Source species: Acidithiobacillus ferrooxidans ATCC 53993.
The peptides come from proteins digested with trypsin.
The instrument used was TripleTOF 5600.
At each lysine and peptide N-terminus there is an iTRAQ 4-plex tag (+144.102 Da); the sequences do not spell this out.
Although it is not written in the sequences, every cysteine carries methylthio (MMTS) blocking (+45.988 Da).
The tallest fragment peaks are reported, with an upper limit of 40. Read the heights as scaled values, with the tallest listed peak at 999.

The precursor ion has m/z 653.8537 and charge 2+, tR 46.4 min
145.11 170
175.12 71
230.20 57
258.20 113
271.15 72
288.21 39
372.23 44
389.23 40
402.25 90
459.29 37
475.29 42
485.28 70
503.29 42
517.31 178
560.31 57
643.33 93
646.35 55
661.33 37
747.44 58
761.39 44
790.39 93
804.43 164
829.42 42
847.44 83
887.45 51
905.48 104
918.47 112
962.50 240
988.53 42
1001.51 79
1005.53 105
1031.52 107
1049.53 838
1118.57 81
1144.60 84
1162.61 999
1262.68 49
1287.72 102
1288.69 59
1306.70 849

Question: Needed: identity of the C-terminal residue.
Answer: The residue is arginine (R).

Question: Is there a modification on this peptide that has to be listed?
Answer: No modification to report.

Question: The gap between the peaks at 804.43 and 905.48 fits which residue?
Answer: The observed gap, 101.05, agrees with the residue mass of threonine (T), 101.05.

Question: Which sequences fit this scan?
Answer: LSGTGTEGATLR, 99%

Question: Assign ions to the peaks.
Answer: tag ion (145.11); y1 (175.12); a1 (230.20); b1 (258.20); b3 (402.25); b4-H2O (485.28); b4 (503.29); y5 (517.31); b5 (560.31); y6 (646.35); b7 (790.39); y8 (804.43); b8-H2O (829.42); b8 (847.44); y9-H2O (887.45); y9 (905.48); b9 (918.47); y10 (962.50); b10-H2O (1001.51); y11-H2O (1031.52); y11 (1049.53)

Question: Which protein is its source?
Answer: phosphoglucomutase (alpha-D-glucose-1,6-bisphosphate-dependent) (DN052_14245, Q5U754), residues 485 to 496.

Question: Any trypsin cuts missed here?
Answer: No missed cleavages.

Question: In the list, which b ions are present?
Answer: b1, b3, b4, b5, b7, b8 and b9.